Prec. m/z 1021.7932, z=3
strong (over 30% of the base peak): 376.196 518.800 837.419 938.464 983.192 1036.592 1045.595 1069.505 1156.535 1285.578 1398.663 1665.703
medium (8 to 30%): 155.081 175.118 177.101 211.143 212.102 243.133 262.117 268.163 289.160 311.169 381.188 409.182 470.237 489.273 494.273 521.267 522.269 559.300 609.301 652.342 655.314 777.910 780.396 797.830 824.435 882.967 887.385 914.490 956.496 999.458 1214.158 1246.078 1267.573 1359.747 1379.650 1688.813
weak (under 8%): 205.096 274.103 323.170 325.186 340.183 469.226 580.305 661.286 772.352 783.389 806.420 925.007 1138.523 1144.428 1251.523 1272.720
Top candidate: GFGFISYDSFEASDAAIESMTGQYLSNR
Est. probability: 99%
PTMs: none | Theoretical neutral mass: 3062.3604 Da | Mass error: -0.9 ppm | Backbone bonds with an ion: 19 of 27
Identified fragments:
175.118: y1+
289.160: y2+
376.196: y3+
489.273: y4+
652.342: y5+
780.396: y6+
837.419: y7+
938.464: y8+
1069.505: y9+
1156.535: y10+
1285.578: y11+
1398.663: y12+
205.096: b2+
262.117: b3+
409.182: b4+
522.269: b5+
609.301: b6+
772.352: b7+
887.385: b8+
1665.703: b16+
1138.523: y10-H2O+
1267.573: y11-H2O+
177.101: a2+
381.188: a4+
494.273: a5+
243.133: internal IE
274.103: internal ASD

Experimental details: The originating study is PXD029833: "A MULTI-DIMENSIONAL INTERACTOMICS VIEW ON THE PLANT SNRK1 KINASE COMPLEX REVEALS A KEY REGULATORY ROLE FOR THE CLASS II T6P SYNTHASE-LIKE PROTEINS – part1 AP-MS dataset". The sample was taken from Arabidopsis thaliana. enzyme=trypsin.